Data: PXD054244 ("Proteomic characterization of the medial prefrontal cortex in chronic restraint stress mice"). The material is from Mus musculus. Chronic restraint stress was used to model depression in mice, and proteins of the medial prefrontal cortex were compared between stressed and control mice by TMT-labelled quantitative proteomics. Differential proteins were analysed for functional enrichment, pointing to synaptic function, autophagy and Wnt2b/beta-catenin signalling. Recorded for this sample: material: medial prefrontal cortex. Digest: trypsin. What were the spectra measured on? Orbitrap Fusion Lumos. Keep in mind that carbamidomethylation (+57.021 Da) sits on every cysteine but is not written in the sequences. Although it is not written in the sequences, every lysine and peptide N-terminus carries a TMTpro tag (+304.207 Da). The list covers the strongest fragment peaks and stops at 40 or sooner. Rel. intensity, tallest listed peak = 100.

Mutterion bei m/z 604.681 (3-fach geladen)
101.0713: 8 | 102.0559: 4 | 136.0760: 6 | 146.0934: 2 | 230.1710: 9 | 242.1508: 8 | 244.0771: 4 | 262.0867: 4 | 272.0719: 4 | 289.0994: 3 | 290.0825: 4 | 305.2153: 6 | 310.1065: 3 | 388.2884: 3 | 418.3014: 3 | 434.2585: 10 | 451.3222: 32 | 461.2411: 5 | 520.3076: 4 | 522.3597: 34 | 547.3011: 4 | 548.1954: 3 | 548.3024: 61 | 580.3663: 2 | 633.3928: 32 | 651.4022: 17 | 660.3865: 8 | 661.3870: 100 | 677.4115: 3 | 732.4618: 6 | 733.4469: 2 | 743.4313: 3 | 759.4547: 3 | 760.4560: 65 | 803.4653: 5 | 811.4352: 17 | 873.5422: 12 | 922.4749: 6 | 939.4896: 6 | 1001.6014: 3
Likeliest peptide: ENIVIQCEAK
Confidence: confident
Modifications: only the fixed ones; Elemental formula: C66[13C]14H136N16[15N]4O24S; Theoretical neutral mass: 1811.0108 Da; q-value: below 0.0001; Protein's organism: Mus musculus
Ion assignments: 451.32 is y1+ | 522.36 is y2+ | 651.40 is y3+ | 811.44 is y4+ | 939.49 is y5+ | 434.26 is b1+ | 548.30 is b2+ | 661.39 is b3+ | 760.46 is b4+ | 873.54 is b5+ | 1001.60 is b6+ | 922.47 is y5-NH3+ | 461.24 is y5-H2O++ | 743.43 is b4-NH3+ | 520.31 is a2+ | 633.39 is a3+ | 732.46 is a4+ | 242.15 is IQ internal | 262.09 is CE-CO internal | 272.07 is CE-H2O internal | 289.10 is QC internal | 290.08 is CE internal | 101.07 is Q immonium | 102.06 is E immonium | 305.22 is tag ion